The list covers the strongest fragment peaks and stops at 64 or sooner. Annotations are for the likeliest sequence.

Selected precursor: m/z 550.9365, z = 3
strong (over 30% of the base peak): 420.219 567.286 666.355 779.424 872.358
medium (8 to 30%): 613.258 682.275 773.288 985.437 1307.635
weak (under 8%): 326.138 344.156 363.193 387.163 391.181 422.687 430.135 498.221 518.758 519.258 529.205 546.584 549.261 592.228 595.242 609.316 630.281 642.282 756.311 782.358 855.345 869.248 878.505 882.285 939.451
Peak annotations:
| m/z | ion |
|---|---|
| 363.19 | y3 +DTK |
| 567.29 | y5 +FG |
| 666.36 | y6 +V |
| 779.42 | y7 +L |
| 878.51 | y8 +V |
| 1307.64 | y12 |
| 344.16 | b3 +[+57.0215]-ATN |
| 498.22 | b5 +PG |
| 613.26 | b6 +D |
| 773.29 | b7 +C[+57.0215] |
| 872.36 | b8 +V |
| 985.44 | b9 +L |
| 549.26 | y5-H2O |
| 595.24 | b6-H2O |
| 855.35 | b8-NH3 |
| 529.21 | PGDC[+57.0215]V internal |
Best match: [+57.0215]-ATNPGDC[+57.0215]VLVFGDTK
Match confidence: favoured, 75%
Not ruled out: other, outside chance, 25%
Precursor neutral mass: 1649.788 Da

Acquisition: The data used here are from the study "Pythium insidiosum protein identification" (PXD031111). The origin of the sample is Pythium sp. PV So7. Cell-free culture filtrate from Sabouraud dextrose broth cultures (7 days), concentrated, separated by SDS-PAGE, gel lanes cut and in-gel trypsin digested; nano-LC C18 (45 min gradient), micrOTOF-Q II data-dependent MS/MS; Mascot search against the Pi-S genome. The sample: strain: Pi-S; material: cell-free culture filtrate; medium: Sabouraud dextrose broth; time: 7 days; treatment: 25 °C (ambient temperature). Peptides were generated by digestion with trypsin. The peptides were measured on Bruker Daltonics micrOTOF series.